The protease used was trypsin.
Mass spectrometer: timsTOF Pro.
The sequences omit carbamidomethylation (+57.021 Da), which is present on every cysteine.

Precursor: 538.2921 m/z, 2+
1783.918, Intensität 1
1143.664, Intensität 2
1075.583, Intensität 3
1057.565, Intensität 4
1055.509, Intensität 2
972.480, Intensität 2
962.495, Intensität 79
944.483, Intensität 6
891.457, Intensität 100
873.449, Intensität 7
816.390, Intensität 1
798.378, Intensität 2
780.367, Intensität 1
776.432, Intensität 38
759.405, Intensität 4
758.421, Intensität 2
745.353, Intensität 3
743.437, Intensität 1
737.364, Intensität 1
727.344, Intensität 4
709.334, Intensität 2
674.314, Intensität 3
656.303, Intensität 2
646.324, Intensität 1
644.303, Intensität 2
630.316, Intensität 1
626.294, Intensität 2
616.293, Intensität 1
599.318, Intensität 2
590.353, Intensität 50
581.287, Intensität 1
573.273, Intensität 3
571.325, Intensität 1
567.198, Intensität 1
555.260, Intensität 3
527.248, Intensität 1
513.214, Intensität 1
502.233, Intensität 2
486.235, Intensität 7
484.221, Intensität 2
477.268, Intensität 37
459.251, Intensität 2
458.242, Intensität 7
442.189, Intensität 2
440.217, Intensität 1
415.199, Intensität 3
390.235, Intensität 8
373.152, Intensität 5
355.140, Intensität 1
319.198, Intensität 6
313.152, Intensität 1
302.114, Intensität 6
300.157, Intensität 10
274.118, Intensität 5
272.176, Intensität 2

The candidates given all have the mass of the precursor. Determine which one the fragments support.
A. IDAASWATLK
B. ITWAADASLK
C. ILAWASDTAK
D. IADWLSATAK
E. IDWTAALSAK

D, namely IADWLSATAK.

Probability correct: 0.99
Fragment matches: y8 at 891.457; y9 at 962.495; y6 at 590.353; y7 at 776.432; y5 at 477.268; b3 at 300.157; y4 at 390.235; a4 at 458.242; b4 at 486.235; y8-H2O at 873.449; y9-H2O at 944.483; y3 at 319.198; int(DW) at 302.114; int(ADW) at 373.152; int(DW-CO) at 274.118; y7-NH3 at 759.405; int(DWL) at 415.199; precursor at 1075.583; b5 at 599.318; y7-H2O at 758.421; int(DWLS) at 502.233; a5 at 571.325